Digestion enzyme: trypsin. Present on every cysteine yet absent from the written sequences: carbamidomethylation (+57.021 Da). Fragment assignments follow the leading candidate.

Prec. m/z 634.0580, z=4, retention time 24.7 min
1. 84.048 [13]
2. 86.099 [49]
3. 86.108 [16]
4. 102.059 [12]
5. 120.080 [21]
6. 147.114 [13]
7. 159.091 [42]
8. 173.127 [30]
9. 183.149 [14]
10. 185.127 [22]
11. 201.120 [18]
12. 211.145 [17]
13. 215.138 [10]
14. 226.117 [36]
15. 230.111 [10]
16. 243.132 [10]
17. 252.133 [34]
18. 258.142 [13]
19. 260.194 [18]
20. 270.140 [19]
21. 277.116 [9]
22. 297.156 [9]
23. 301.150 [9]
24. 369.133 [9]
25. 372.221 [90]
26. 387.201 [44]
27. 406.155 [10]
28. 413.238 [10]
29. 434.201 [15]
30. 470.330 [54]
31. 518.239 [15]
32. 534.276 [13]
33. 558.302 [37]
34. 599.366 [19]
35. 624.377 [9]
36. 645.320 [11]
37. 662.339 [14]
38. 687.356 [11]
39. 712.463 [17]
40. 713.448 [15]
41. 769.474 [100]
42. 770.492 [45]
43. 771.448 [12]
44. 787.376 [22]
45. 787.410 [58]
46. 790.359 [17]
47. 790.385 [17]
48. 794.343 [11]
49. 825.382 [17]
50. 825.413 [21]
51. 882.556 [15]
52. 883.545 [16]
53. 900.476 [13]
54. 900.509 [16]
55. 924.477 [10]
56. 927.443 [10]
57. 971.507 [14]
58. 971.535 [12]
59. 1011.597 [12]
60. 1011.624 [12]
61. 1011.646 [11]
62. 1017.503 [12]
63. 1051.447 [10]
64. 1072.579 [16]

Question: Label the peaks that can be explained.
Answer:
y1 +K 147.114
y3 +PQ 372.221
y4 +W 558.302
y6 +TQ 787.410
y7 +L 900.509
y8 +A 971.535
y9 +T 1072.579
b2 +SL 201.120
b3 +W 387.201
b4 +M 518.239
b6 +FE 794.343
b8 +EQ 1051.447
y2-NH3 258.142
a2 173.127
imm(F) 120.080
imm(W) 159.091

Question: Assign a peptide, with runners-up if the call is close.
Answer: SLWMFEEQIEPATALTQWPQK
Confidence: confident

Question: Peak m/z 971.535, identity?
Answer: m/z 971.535 is identified as y8, representing the last 8 residues (ALTQWPQK), charge 1+.

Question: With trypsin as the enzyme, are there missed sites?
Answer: Count: 0.

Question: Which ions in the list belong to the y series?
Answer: y1, y3, y4, y6, y7, y8 and y9.

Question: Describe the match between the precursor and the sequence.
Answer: The expected m/z is 634.0663, making the error -13.0 ppm.